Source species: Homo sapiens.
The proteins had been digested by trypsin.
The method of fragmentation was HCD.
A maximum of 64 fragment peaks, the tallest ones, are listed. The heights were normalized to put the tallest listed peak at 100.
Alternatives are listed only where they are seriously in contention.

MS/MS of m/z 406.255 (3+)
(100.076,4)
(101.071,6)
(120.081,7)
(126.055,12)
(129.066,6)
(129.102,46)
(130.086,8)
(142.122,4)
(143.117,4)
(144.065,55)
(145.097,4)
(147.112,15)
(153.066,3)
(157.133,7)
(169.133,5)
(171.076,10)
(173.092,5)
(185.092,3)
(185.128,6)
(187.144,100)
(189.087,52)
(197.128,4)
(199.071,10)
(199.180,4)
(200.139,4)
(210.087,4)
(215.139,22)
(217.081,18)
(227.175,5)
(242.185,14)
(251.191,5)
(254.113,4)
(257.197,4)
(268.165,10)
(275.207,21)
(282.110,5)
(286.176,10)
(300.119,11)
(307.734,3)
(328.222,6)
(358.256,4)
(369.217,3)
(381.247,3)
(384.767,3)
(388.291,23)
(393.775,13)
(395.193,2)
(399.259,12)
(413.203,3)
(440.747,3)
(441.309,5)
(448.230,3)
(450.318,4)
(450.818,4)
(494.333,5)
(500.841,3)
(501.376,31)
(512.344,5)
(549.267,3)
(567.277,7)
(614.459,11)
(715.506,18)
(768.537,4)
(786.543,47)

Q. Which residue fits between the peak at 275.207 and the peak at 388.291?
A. The two peaks differ by 113.084; this matches leucine or isoleucine (L/I), residue mass 113.084.

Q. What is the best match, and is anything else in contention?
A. DTTIATILLKK [0.99]

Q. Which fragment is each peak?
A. 129.102 y1-H2O+, 130.086 y1-NH3+, 145.097 int(AT-CO), 147.112 y1+, 157.133 int(IA-CO), 173.092 int(AT), 185.128 int(IA), 187.144 int(TI-CO), 189.087 a2+, 197.128 int(TI-H2O), 199.071 b2-H2O+, 199.180 int(IL-CO), 215.139 int(TI), 217.081 b2+, 227.175 int(IL), 242.185 int(LK), 251.191 y4++, 257.197 y2-H2O+, 268.165 int(TIA-H2O), 275.207 y2+, 286.176 int(TIA), 300.119 b3-H2O+, 307.734 y5++, 328.222 int(TIL), 358.256 y6++, 384.767 y7-H2O++, 388.291 y3+, 393.775 y7++, 399.259 int(IATI), 413.203 b4-H2O+, 441.309 y8-H2O++, 450.318 y8++, 450.818 y8++ 13C, 500.841 y9++, 501.376 y4+, 614.459 y5+, 715.506 y6+, 768.537 y7-H2O+, 786.543 y7+

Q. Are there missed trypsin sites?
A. Missed cleavage count: 1; located after K10.

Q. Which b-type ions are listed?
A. b2.

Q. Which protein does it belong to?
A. A-kinase anchor protein 3 (AKAP3, O75969), residues 310 to 320.